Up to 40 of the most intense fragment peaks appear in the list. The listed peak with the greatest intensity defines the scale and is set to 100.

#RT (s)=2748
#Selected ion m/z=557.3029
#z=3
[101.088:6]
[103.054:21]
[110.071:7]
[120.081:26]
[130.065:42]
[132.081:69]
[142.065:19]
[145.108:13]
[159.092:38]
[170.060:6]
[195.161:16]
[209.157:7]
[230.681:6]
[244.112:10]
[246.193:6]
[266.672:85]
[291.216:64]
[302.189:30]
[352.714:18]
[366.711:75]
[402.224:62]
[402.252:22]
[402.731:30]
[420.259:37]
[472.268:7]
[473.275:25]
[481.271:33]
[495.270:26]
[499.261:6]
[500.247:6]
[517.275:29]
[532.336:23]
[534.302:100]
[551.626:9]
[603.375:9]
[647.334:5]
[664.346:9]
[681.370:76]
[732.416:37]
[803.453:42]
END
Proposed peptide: [iTRAQ4plex]-K[iTRAQ4plex]DAEAWFNEK[iTRAQ4plex] [99%]
Chemical formula: C68[13C]9H116N17[15N]3O21; Monoisotopic mass: 1668.8837 Da; Precursor error: +1.9 ppm; Explained intensity: 65%; Backbone bonds with an ion: 9 of 9; Observed mass: 1668.887 Da
Peak assignments:
ion	m/z
imm F	120.08
cleaved tag	145.11
imm W	159.09
b1++	209.16
b2++	266.67
y1	291.22
b3++	302.19
b4++	366.71
y2-H2O	402.25
y2	420.26
b6++	495.27
y3-NH3	517.28
b2	532.34
y3	534.30
p-NH3+++	551.63
b3	603.38
y4-NH3	664.35
y4	681.37
b4	732.42
b5	803.45

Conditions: Source species: Homo sapiens. Sample conditions: material: brain vessel tissue; groups in itraq mix: control and three intracranial aneurysm subgroups (pooled). Enzyme used for proteolysis: trypsin. The instrument in this experiment was LTQ Orbitrap; ions were fragmented by HCD.